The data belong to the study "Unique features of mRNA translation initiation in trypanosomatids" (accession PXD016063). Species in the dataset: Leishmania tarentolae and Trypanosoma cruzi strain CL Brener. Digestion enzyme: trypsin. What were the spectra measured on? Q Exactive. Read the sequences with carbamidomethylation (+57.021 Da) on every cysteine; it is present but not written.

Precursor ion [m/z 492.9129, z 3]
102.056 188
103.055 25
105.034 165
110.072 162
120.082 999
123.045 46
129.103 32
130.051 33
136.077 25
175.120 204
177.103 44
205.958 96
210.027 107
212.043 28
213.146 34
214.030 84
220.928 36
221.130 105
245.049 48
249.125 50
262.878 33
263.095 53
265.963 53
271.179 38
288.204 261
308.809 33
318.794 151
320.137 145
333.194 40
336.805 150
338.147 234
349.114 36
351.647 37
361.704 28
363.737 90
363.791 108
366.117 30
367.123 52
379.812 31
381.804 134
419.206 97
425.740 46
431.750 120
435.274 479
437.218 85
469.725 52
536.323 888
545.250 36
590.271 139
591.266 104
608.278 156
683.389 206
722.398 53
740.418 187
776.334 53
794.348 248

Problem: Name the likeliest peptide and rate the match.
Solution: EAHVGNEGFTFIR
Confidence: almost certain
Other contenders: n/a

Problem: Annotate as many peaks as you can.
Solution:
| m/z | ion |
|---|---|
| 175.120 | y1 |
| 288.204 | y2 |
| 435.274 | y3 |
| 536.323 | y4 |
| 683.389 | y5 |
| 740.418 | y6 |
| 338.147 | b3 |
| 437.218 | b4 |
| 608.278 | b6 |
| 794.348 | b8 |
| 271.179 | y2-NH3 |
| 333.194 | y5-H2O 2+ |
| 722.398 | y6-H2O |
| 361.704 | y6-H2O 2+ |
| 320.137 | b3-H2O |
| 419.206 | b4-H2O |
| 590.271 | b6-H2O |
| 591.266 | b6-NH3 |
| 776.334 | b8-H2O |
| 102.056 | a1 |
| 221.130 | int FT-CO |
| 249.125 | int FT |
| 110.072 | immonium H |
| 120.082 | immonium F |